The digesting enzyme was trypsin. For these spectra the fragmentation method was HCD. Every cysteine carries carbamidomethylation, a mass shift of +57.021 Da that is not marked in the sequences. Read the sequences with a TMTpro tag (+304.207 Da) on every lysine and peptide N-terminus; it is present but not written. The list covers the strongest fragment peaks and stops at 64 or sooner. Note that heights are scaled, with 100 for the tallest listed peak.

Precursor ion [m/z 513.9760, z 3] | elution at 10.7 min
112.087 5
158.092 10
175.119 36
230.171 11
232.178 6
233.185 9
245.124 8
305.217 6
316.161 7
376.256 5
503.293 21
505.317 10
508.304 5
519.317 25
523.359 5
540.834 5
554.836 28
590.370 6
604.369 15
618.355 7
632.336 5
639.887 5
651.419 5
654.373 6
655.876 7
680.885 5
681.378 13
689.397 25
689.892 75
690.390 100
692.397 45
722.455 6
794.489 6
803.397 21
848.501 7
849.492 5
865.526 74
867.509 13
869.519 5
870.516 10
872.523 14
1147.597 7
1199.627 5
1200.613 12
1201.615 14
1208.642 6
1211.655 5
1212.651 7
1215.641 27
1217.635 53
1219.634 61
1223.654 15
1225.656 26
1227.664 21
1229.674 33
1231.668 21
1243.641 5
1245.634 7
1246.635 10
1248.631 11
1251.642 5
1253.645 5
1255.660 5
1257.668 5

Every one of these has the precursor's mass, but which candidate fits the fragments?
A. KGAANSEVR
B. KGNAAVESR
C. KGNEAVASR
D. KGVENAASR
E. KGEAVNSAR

C, peptide KGNEAVASR. Count of matched b and y ions: 2 for A, 4 for B, 8 for C, 4 for D and 3 for E.

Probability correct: 0.99
Ion assignments: 112.087 Imm-R-NH3, 158.092 y1-NH3, 175.119 y1, 245.124 y2-NH3, 305.217 whole tag, 316.161 y3-NH3, 503.293 y5, 508.304 prec-NH3+++, 519.317 b4++, 554.836 b5++, 604.369 b6++, 632.336 y6, 639.887 b7++, 803.397 y8